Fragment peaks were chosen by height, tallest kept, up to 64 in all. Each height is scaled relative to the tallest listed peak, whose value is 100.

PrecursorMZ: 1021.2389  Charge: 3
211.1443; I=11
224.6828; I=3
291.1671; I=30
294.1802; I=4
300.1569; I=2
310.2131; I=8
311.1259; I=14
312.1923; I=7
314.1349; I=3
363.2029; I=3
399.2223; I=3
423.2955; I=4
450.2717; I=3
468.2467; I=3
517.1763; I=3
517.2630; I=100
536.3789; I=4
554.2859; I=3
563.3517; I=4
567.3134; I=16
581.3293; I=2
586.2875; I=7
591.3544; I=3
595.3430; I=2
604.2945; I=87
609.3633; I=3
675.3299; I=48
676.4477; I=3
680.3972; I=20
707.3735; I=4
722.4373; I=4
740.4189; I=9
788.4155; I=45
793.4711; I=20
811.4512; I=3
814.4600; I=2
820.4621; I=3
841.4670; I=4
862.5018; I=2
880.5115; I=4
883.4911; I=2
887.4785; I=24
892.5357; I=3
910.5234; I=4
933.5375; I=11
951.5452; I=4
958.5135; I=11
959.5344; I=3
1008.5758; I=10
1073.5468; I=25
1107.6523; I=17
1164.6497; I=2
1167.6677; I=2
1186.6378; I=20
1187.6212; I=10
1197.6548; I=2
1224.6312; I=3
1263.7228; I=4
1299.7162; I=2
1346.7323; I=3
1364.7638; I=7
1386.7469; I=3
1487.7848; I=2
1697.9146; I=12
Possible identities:
1) ADAPLVLLSAGVGVTPLTSILDAVLASPESK[Carbamidomethyl] (about even, 50%)
2) ADAPLVLLSAGVGVTPLTSILDAVLASPE[Carbamidomethyl]SK (less likely, 15%)
Precursor neutral mass: 3060.695 Da
Assigned peaks (first sequence): {"int(PL)": 211.1443, "y2": 291.1671, "int(TPL-H2O)": 294.1802, "int(LDA)": 300.1569, "int(PLV)": 310.2131, "int(TPL)": 312.1923, "int(SPE)": 314.1349, "int(PLTS)": 399.2223, "int(PLVL)": 423.2955, "b5": 468.2467, "y4": 517.2630, "int(PLVLL)": 536.3789, "b6": 567.3134, "y5-H2O": 586.2875, "y5": 604.2945, "y6": 675.3299, "b7": 680.3972, "y7": 788.4155, "b8": 793.4711, "b9-H2O": 862.5018, "b9": 880.5115, "y8": 887.4785, "b10-H2O": 933.5375, "b10": 951.5452, "y9": 958.5135, "b11": 1008.5758, "y10": 1073.5468, "b12": 1107.6523, "b13": 1164.6497, "y11": 1186.6378, "b14": 1263.7228, "y12": 1299.7162, "b15": 1364.7638, "y13": 1386.7469, "y14": 1487.7848, "y16": 1697.9146}

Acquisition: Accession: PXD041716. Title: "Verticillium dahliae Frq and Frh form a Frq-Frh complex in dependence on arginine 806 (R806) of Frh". organism=Verticillium dahliae JR2. Recorded for this sample: strain: JR2; material: mycelium; medium: simulated xylem medium; time: 2 days; extract: GFP pull-down eluate. Digested with trypsin. The experiment used Q Exactive HF as its mass spectrometer. Charge deconvolution was applied to those fragments whose charge was readable.